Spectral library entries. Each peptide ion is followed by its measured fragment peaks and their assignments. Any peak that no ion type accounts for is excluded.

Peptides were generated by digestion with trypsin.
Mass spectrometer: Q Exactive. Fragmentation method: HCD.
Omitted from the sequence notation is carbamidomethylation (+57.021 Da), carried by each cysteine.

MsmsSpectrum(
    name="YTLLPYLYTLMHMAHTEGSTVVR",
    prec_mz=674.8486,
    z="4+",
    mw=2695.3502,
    mz_values=[187.144,199.180,201.123,211.144,215.139,227.175,233.128,237.123,247.107,249.159,261.123,265.118,269.106,277.154,328.223,360.191,374.207,378.202,382.190,400.146,463.291,484.251,491.286,493.256,537.271,594.295,618.356,653.820,662.824,719.335,728.344,733.394,736.030,747.399,784.886,826.404,835.410,848.446,907.937,916.942,964.478,973.484,985.506,1055.015,1056.541,1103.543,1187.583,1324.643,1455.679],
    intensity_values=[22,19,7,6,23,7,100,52,78,16,91,39,17,14,5,83,41,22,5,7,6,6,5,6,8,9,27,6,29,6,18,6,15,17,16,6,30,32,12,46,8,38,30,17,37,13,23,21,8],
    assignment=["internal TL-28","internal LL-28","internal TV","internal LP","internal TL","internal LL","internal PY-28","a2","b2-18","internal YL-28","internal PY","b2","internal MH","internal YL","internal TLL","b3-18","y7^2","b3","internal LMH","internal MHM","a4","y9-18^2","b4","y9^2","internal PYLY","y11^2","y6","y12-18^2","y12^2","y13-18^2","y13^2","b6-18","y19^3","y7","y14^2","y15-18^2","y15^2","y8","y16-18^2","y16^2","y17-18^2","y17^2","y9","y18^2","y10","y19^2","y11","y12","y13"]
)
Conf.: 99%